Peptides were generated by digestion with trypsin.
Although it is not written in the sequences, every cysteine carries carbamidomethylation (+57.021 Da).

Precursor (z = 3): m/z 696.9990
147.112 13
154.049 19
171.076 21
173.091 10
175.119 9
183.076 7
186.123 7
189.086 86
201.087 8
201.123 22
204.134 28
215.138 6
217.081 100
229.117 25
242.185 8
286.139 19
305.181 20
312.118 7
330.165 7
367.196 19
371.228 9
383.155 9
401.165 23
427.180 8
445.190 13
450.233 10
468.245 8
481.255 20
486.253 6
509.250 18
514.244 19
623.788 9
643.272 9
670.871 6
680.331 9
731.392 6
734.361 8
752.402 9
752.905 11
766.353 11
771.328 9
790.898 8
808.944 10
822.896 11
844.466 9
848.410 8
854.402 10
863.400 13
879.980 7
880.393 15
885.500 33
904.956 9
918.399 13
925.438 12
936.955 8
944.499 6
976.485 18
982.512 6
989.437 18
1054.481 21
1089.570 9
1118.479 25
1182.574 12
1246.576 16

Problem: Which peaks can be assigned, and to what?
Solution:
y_1 +K 147.112
y_2 +G 204.134
y_3 +Y 367.196
y_5 +EM[Oxidation] 643.272
y_6 +Q 771.328
y_7 +F 918.399
y_8 +A 989.437
y_9 +E 1118.479
y_10 +K 1246.576
y_10^2+ 623.788
y_11^2+ +I 680.331
y_13^2+ +GD 766.353
y_14^2+ +L 822.896
y_16^2+ +ID 936.955
b_2 +SE 217.081
b_3 +I 330.165
b_4 +D 445.190
b_9^2+ 486.253
y_2-18 186.123
y_4-64 450.233
y_7-64 854.402
y_8-64 925.438
y_9-64 1054.481
y_10-64 1182.574
y_13-64^2+ 734.361
y_14-64^2+ 790.898
y_16-64^2+ 904.956
b_4-18 427.180
a_2 189.086
internal EA-28 173.091
internal EA-18 183.076
internal EA 201.087
internal ID-28 201.123
internal ID 229.117
internal IK 242.185
internal DLG 286.139
internal IKE 371.228
internal DLGD 401.165

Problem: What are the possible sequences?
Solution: SEIDLGDIKEAFQEM[Oxidation]YGK (confidence 99%)